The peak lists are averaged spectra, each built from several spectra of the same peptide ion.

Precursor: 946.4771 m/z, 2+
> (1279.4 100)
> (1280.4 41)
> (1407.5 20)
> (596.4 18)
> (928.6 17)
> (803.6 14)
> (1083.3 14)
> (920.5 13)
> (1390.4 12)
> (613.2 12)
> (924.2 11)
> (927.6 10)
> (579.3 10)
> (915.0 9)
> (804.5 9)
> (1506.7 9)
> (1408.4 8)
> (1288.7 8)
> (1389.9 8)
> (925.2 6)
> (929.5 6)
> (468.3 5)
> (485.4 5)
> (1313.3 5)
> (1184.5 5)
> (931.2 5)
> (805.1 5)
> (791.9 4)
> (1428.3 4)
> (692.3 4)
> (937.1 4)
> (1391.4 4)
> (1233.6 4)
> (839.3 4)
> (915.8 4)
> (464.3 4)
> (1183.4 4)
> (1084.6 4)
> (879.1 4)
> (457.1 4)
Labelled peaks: [(1279.4, "y11+"), (1280.4, "y11+ M+1"), (1407.5, "y12+"), (596.4, "b6-NH3+"), (1083.3, "y9+"), (920.5, "y8+"), (1390.4, "y12-NH3+"), (613.2, "b6+"), (579.3, "y5+"), (1506.7, "y13+"), (1408.4, "y12+ M+1"), (468.3, "b5-NH3+"), (485.4, "b5+"), (805.1, "y7+"), (1391.4, "y12-NH3+ M+1"), (839.3, "y15++"), (464.3, "y4+"), (1183.4, "b11-NH3+"), (457.1, "a5+")]
Call: ITGNVQPVYDLIDDAMK, 99%
Calculated mass: 1890.9397 Da | Intensity explained: 67% | Residues the ladder does not order: I1-T2, G3-N4, P7-V8, D14-K17

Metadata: Biological source: Schizosaccharomyces pombe. Ion dissociation was performed by CID. Expect fragment mass errors of up to 0.5 m/z.